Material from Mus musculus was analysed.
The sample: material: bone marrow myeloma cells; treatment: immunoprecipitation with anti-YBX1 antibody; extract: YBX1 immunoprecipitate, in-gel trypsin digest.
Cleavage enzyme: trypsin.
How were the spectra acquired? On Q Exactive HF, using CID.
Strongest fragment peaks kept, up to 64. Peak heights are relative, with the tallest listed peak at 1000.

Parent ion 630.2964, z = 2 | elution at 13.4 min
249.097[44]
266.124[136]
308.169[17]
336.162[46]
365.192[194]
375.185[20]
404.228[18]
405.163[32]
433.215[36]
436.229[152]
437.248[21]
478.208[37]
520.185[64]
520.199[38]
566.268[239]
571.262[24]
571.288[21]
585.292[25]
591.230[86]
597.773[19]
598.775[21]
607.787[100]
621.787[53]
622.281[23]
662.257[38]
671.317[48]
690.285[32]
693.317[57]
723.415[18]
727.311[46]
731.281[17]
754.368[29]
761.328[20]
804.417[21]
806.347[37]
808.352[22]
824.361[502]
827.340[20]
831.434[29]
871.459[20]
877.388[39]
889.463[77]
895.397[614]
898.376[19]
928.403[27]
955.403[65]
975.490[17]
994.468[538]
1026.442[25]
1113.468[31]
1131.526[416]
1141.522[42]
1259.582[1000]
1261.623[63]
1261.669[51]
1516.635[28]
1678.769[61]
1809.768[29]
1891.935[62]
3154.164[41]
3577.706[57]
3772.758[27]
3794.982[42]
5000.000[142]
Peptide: [Carbamidomethyl]-AHVAPC[Carbamidomethyl]FDASK
Confidence in the match: leaning
Not ruled out: -
Precursor neutral mass: 1258.578 Da
Assigned peaks: 727.311 y6, 824.361 y7 +P, 895.397 y8 +A, 994.468 y9 +V, 1131.526 y10 +H, 566.268 y10++, 266.124 b2 +[Carbamidomethyl]-AH, 365.192 b3 +V, 436.229 b4 +A, 693.317 b6 +PC[Carbamidomethyl], 955.403 b8 +FD, 478.208 b8++, 1026.442 b9 +A, 1113.468 b10 +S, 806.347 y7-H2O, 877.388 y8-H2O, 621.787 p-NH3++, 1259.582 p, 308.169 int. HVA, 520.185 int. PC[Carbamidomethyl]FD